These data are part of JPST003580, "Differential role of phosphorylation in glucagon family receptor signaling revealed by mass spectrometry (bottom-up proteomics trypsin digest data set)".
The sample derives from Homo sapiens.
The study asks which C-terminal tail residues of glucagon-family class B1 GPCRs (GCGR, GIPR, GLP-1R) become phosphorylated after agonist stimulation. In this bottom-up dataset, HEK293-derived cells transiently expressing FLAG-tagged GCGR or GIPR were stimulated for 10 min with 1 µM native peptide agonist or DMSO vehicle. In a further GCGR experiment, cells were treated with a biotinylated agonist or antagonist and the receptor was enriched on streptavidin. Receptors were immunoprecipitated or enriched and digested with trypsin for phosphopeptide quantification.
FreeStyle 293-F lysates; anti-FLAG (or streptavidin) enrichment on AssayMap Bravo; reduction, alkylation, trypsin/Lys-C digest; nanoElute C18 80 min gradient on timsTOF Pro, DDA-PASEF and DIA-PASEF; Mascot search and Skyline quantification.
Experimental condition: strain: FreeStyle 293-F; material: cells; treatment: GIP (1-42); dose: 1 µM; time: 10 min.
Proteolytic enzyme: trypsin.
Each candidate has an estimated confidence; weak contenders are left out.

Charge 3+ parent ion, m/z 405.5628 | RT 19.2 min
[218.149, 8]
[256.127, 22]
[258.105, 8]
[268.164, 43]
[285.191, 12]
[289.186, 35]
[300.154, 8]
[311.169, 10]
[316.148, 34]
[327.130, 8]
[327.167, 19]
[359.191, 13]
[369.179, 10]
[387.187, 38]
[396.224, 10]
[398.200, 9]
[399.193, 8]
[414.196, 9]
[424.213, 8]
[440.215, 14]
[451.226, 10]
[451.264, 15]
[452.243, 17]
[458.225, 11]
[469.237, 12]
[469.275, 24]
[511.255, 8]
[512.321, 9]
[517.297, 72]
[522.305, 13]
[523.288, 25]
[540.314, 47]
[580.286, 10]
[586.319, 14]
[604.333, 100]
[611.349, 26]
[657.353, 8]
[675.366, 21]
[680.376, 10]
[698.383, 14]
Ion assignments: 218.149 -> y2 +AK | 289.186 -> y3 +A | 517.297 -> y5 +ID | 604.333 -> y6 +S | 675.366 -> y7 +A | 285.191 -> b2 +[Carbamidomethyl]-VK | 469.275 -> b4 +PS | 540.314 -> b5 +A | 611.349 -> b6 +A | 698.383 -> b7 +S | 387.187 -> y4-NH3 | 586.319 -> y6-H2O | 657.353 -> y7-H2O | 268.164 -> b2-NH3 | 451.264 -> b4-H2O | 522.305 -> b5-H2O | 523.288 -> b5-NH3 | 680.376 -> b7-H2O | 512.321 -> a5 | 256.127 -> int(PSA) | 300.154 -> int(IDA) | 316.148 -> int(SID) | 327.167 -> int(PSAA) | 414.196 -> int(PSAAS)
Possible sequences: {"[Carbamidomethyl]-VKPSAASIDAAK": "fair, 75%"}
Observed mass: 1213.667 Da